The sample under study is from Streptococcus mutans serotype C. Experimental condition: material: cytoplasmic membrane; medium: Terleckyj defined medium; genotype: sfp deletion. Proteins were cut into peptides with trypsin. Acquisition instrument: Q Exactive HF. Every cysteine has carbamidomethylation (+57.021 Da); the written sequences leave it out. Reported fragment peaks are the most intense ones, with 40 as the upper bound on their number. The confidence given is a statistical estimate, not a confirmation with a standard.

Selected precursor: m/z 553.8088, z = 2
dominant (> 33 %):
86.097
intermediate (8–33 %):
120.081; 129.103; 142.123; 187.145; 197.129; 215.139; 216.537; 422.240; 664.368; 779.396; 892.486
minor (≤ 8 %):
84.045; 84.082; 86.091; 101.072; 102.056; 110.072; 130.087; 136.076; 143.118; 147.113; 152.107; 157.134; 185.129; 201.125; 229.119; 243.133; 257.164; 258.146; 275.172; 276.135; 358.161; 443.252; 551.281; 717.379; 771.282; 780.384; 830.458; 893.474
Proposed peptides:
1. LTLDLEFQK (confidence 99%)
Elemental formula: C51H83N11O16 | Mass error: +1.0 ppm | Bond coverage: 7 of 8 | Precursor neutral mass: 1105.603 Da | Residues the ladder does not order: L1-T2
What each peak is:
86.097  Imm-L/I
187.145  a_2
120.081  Imm-F
892.486  y_7
422.240  y_3
779.396  y_6
215.139  b_2
129.103  y_1-H2O
664.368  y_5
197.129  b_2-H2O
84.082  Imm-K-NH3
147.113  y_1
551.281  y_4
276.135  FQ internal
229.119  LD internal
358.161  DLE internal
275.172  y_2
101.072  Imm-Q
84.045  Imm-E-H2O
201.125  LD-CO internal
102.056  Imm-E
130.087  y_1-NH3
258.146  y_2-NH3
243.133  LE internal
443.252  b_4
257.164  y_2-H2O